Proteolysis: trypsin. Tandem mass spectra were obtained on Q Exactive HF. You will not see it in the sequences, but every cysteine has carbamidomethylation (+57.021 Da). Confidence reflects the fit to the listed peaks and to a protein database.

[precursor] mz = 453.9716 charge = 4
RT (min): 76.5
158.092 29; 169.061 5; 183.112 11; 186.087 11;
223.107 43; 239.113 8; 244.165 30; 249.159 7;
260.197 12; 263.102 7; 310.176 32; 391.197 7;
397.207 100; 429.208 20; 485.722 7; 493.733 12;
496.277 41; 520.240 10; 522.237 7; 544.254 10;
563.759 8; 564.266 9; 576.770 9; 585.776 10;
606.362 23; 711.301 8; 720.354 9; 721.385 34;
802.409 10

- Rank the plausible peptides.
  {"KFDEVTHETTEVSYK": "99%"}

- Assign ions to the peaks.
  397.207	y3
496.277	y4
310.176	y2
429.208	b7++
493.733	b8++
544.254	b9++
585.776	b10-H2O++
520.240	b4
720.354	b6
239.113	internal TH
263.102	internal FD
391.197	b3

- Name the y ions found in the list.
  y2, y3 and y4.

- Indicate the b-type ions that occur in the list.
  b3, b4, b6, b7, b8 and b9.

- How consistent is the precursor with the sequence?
  From the calculated m/z, 453.9717, an error of -0.3 ppm follows.